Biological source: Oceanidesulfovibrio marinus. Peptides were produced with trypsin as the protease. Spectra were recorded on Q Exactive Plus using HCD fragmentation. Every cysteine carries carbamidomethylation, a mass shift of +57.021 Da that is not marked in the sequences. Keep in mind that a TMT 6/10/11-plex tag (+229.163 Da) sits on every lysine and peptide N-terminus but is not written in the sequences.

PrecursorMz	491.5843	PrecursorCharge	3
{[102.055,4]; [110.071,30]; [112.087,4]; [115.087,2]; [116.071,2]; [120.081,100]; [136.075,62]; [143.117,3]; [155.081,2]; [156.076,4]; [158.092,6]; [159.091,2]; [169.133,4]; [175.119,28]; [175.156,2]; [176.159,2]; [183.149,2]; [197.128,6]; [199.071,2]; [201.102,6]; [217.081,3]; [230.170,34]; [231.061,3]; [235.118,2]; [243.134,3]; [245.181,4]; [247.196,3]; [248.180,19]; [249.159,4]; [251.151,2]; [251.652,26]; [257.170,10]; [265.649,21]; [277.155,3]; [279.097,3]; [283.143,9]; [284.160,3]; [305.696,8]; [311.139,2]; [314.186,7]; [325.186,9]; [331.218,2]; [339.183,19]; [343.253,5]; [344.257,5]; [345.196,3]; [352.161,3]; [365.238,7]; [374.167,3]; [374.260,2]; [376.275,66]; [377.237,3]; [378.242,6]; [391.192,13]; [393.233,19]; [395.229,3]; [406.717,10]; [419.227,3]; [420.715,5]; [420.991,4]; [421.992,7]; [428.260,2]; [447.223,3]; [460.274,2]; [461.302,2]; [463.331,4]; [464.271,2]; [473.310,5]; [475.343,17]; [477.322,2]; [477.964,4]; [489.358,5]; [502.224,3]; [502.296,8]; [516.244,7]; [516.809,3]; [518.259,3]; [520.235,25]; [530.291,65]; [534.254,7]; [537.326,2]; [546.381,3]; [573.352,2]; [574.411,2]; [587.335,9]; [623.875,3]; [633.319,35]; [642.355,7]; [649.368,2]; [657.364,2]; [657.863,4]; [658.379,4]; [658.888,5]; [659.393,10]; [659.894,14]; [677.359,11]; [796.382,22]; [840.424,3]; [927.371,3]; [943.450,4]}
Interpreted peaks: {"y_1 +R": 175.119, "y_3 +SE": 391.192, "y_4 +E": 520.235, "y_5 +L": 633.319, "y_6 +Y": 796.382, "y_7 +F": 943.450, "b_1 +Y": 393.233, "b_2 +H": 530.291, "b_2++": 265.649, "b_3 +F": 677.359, "b_3++": 339.183, "b_4 +Y": 840.424, "b_4++": 420.715, "y_1-NH3": 158.092, "y_3-NH3": 374.167, "y_4-H2O": 502.224, "a_1": 365.238, "a_2": 502.296, "a_3": 649.368, "ES-H2O internal": 199.071, "ES internal": 217.081, "LE internal": 243.134, "YL-CO internal": 249.159, "YL internal": 277.155, "FY-CO internal": 283.143, "FY internal": 311.139, "E immonium": 102.055, "H immonium": 110.071, "R-NH3 immonium": 112.087, "F immonium": 120.081, "Y immonium": 136.075, "tag ion": 230.170}
Best hit: YHFYLESER (confidence 0.99)
PTMs: only the fixed ones; Formula: C66[13C]4H98N15[15N]O19; Monoisotopic mass: 1471.7299 Da; Matched intensity: 58%; Bond coverage: 7 of 8; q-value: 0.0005; Observed mass: 1471.731 Da